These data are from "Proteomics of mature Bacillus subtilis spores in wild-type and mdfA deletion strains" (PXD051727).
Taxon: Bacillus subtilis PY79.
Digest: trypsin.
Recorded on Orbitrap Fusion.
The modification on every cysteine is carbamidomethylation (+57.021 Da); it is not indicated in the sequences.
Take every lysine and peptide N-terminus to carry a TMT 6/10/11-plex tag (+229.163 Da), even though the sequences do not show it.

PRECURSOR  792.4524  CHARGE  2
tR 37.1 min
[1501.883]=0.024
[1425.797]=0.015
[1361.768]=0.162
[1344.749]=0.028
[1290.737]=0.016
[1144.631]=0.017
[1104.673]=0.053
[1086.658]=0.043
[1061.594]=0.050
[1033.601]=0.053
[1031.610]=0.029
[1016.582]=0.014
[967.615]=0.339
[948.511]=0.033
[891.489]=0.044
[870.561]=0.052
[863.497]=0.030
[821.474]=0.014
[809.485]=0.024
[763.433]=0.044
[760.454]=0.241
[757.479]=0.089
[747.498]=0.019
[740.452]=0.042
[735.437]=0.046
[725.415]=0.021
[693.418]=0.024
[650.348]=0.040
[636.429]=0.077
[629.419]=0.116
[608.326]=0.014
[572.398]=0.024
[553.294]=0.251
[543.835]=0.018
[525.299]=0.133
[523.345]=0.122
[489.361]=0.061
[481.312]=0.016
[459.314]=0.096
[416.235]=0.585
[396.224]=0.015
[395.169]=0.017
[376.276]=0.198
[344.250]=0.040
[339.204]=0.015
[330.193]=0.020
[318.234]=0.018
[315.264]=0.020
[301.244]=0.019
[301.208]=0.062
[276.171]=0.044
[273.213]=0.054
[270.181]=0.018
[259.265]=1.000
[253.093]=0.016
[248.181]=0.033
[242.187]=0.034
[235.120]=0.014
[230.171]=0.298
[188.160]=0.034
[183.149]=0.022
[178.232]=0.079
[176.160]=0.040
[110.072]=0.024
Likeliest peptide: ADHPIQGLM[+15.9949]K (almost certain)
Calculated mass: 1582.8907 Da
Error: -0.3 ppm
Matched intensity: 58%
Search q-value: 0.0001
Source protein: Uncharacterized spore protein YtfJ (ytfJ, O34806)
Position in protein: 2-11
Neutral mass: 1582.890 Da
Order not fixed by the main ion series: none
Peak annotations:
[1501.883]=0.024 "?"
[1425.797]=0.015 "?"
[1361.768]=0.162 "?"
[1344.749]=0.028 "?"
[1290.737]=0.016 "?"
[1144.631]=0.017 "b9-CH4SO"
[1104.673]=0.053 "y8-CH4SO"
[1086.658]=0.043 "?"
[1061.594]=0.050 "b8"
[1033.601]=0.053 "a8"
[1031.610]=0.029 "y7"
[1016.582]=0.014 "?"
[967.615]=0.339 "y7-CH4SO"
[948.511]=0.033 "b7"
[891.489]=0.044 "b6"
[870.561]=0.052 "y6-CH4SO"
[863.497]=0.030 "a6"
[821.474]=0.014 "y5"
[809.485]=0.024 "?"
[763.433]=0.044 "b5"
[760.454]=0.241 "prec-CH4SO^2"
[757.479]=0.089 "y5-CH4SO"
[747.498]=0.019 "?"
[740.452]=0.042 "?"
[735.437]=0.046 "a5"
[725.415]=0.021 "?"
[693.418]=0.024 "y4"
[650.348]=0.040 "b4"
[636.429]=0.077 "?"
[629.419]=0.116 "y4-CH4SO"
[608.326]=0.014 "?"
[572.398]=0.024 "y3-CH4SO"
[553.294]=0.251 "b3"
[543.835]=0.018 "?"
[525.299]=0.133 "a3"
[523.345]=0.122 "?"
[489.361]=0.061 "?"
[481.312]=0.016 "?"
[459.314]=0.096 "y2-CH4SO"
[416.235]=0.585 "b2"
[396.224]=0.015 "internal PIQG"
[395.169]=0.017 "?"
[376.276]=0.198 "y1"
[344.250]=0.040 "?"
[339.204]=0.015 "internal PIQ"
[330.193]=0.020 "?"
[318.234]=0.018 "?"
[315.264]=0.020 "?"
[301.244]=0.019 "?"
[301.208]=0.062 "b1"
[276.171]=0.044 "?"
[273.213]=0.054 "a1"
[270.181]=0.018 "?"
[259.265]=1.000 "?"
[253.093]=0.016 "?"
[248.181]=0.033 "?"
[242.187]=0.034 "?"
[235.120]=0.014 "?"
[230.171]=0.298 "tag ion"
[188.160]=0.034 "?"
[183.149]=0.022 "?"
[178.232]=0.079 "?"
[176.160]=0.040 "?"
[110.072]=0.024 "H immonium"